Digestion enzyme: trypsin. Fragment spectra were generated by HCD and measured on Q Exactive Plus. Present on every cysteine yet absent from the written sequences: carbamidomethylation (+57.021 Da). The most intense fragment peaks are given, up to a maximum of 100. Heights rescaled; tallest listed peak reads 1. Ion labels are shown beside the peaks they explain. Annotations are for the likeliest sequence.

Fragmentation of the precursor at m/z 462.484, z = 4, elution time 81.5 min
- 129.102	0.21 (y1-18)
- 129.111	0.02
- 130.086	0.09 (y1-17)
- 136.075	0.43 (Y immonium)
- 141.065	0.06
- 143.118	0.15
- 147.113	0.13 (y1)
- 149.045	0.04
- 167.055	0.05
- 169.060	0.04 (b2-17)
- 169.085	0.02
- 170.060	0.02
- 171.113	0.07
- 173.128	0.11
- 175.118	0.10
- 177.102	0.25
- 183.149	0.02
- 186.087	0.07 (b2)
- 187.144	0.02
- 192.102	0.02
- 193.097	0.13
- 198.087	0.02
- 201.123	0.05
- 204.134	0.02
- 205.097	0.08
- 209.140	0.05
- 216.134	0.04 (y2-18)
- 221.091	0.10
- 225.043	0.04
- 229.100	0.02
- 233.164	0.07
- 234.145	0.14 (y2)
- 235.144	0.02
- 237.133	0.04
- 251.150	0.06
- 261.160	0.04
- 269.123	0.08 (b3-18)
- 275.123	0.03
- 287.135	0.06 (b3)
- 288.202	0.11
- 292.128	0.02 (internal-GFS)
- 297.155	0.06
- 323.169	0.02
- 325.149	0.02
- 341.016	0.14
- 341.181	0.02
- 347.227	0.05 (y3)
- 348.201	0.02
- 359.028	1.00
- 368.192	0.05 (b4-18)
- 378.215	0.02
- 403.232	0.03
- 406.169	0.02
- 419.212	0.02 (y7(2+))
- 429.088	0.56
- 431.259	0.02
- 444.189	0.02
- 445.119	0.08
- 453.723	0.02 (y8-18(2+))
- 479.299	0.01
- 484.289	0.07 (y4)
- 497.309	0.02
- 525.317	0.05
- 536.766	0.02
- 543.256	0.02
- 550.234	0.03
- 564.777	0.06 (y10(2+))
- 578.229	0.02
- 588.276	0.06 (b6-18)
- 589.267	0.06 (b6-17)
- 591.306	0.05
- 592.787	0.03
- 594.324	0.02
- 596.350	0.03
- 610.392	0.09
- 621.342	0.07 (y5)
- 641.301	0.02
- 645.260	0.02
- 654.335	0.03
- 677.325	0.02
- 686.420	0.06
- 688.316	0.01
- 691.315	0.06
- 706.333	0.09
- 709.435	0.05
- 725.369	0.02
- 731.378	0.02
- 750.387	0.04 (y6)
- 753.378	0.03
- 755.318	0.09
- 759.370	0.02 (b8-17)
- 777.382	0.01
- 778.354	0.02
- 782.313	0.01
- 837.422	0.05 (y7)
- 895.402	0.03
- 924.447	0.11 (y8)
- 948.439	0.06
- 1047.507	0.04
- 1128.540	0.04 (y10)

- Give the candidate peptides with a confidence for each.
  ANTVYGLGFSSEHHLSK, 0.99